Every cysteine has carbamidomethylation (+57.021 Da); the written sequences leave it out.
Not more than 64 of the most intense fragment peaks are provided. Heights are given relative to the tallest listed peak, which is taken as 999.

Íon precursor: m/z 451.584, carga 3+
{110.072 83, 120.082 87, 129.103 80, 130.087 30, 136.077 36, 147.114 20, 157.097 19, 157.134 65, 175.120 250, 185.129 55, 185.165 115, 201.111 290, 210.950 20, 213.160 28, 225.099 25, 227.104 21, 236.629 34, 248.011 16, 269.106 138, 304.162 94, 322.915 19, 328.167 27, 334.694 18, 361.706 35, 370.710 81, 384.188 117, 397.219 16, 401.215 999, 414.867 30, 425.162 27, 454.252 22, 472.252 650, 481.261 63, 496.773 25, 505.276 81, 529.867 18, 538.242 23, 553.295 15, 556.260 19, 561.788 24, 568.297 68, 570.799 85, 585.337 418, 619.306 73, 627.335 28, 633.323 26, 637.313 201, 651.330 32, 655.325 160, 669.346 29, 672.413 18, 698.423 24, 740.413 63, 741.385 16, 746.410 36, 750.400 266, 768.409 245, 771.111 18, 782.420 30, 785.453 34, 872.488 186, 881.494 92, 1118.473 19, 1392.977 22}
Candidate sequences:
#1 VLMHSSILAPER 0.99
Mods: none | Source protein: Uncharacterized protein C3orf62 (C3orf62, Q6ZUJ4) | Residues: 120-131 | Protein's organism: Homo sapiens | Neutral mass: 1351.730 Da | Residues the ladder does not order: none
Peaks accounted for: imm. H at 110.072, internal LA-CO at 157.134, y1 at 175.120, internal LA at 185.129, a2 at 185.165, y3++ at 201.111, b2 at 213.160, internal HS at 225.099, internal PE at 227.104, y4++ at 236.629, internal MH at 269.106, y2 at 304.162, b6++ at 328.167, y3-NH3 at 384.188, y3 at 401.215, y4 at 472.252, b4 at 481.261, y9++ at 505.276, y10-H2O++ at 561.788, b5 at 568.297, y10++ at 570.799, y5 at 585.337, y11++ at 627.335, b6-H2O at 637.313, b6 at 655.325, y6 at 698.423, a7 at 740.413, b7-H2O at 750.400, b7 at 768.409, y7 at 785.453, y8 at 872.488, b8 at 881.494

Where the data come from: Origin (species): Homo sapiens. Fragmentation: HCD.